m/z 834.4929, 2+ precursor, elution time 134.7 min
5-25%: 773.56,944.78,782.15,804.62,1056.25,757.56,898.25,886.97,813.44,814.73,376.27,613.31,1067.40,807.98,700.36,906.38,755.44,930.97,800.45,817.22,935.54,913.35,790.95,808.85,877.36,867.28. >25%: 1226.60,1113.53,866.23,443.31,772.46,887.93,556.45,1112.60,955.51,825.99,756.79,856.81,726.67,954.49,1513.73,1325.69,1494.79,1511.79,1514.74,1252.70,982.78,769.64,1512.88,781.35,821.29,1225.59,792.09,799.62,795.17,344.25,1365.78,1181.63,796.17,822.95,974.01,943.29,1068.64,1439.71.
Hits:
- (+229.16)-NVLGLC(+125.05)LLALER: 0.90
Modified residues: a TMT 6/10/11-plex tag on the N-terminus and N-ethylmaleimide on C6 | Monoisotopic mass: 1666.9643 Da | Mass error: +4.2 ppm | Explained intensity: 15% | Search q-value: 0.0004 | From protein: Protein ABHD15 (Abhd15, Q5F2F2) | Taxon: Mus musculus | Neutral mass: 1666.971 Da
What each peak is:
344.25 b1
443.31 b2
556.45 b3
613.31 b4
726.67 b5
954.49 b6
1112.60 y9
1225.59 y10

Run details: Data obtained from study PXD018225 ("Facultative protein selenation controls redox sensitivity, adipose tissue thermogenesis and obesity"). Sample origin: Mus musculus. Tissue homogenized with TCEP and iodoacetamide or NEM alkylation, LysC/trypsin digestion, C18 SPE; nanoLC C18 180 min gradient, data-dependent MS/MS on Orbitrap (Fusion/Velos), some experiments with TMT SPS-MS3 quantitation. Enzyme: trypsin. Spectra were recorded on LTQ Orbitrap Velos using CID fragmentation. Fragment tolerance: 0.5 m/z.